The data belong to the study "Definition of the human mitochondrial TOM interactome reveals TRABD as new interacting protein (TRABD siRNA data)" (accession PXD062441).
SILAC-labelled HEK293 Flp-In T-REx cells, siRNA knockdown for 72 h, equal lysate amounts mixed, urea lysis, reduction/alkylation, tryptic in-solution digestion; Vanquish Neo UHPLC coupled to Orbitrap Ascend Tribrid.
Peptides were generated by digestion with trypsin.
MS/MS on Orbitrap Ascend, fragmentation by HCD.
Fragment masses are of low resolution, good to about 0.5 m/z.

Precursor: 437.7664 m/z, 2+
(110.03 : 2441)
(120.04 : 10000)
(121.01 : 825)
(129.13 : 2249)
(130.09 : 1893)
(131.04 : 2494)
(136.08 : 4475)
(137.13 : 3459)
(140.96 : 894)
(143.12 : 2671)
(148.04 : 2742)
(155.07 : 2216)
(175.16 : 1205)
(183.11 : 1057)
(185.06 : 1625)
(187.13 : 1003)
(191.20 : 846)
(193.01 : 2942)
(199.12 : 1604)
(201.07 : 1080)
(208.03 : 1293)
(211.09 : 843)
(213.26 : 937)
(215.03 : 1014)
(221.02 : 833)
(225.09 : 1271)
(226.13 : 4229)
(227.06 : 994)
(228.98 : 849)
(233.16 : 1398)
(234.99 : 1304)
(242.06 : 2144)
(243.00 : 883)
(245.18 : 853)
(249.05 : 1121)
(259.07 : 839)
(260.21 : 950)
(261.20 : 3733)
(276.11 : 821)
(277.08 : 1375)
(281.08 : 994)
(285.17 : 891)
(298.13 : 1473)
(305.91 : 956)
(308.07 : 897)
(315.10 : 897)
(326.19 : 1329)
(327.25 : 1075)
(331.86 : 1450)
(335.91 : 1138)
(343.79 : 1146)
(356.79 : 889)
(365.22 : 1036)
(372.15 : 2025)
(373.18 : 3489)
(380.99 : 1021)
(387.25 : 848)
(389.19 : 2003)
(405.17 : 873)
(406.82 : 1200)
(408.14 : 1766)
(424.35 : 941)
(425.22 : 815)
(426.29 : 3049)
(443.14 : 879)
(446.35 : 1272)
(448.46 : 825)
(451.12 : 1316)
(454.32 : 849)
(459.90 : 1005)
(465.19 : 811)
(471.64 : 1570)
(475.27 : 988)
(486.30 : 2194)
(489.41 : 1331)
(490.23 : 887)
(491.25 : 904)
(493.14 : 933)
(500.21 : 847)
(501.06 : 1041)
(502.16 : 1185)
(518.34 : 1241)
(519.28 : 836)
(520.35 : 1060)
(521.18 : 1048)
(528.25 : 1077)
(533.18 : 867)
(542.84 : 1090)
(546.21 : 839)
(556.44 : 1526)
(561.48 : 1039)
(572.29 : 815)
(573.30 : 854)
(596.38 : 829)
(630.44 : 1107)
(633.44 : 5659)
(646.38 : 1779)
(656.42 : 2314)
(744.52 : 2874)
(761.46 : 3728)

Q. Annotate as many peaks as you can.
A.
120.04 imm(F)
633.44 y5
226.13 y2
761.46 y6
373.18 y3
155.07 y1
486.30 y4
242.06 b2
372.15 b3-NH3
389.19 b3
225.09 b2-NH3

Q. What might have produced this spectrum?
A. {"LQFLFAK(+8.01)": "firm"}

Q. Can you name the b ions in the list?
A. b2 and b3.

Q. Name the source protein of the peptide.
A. Pogo transposable element with ZNF domain (POGZ, Q7Z3K3), residues 654 to 660.

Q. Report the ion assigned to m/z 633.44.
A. The peak at m/z 633.44 is the ion y5, which here means the last 5 residues (FLFAK), charge 1+.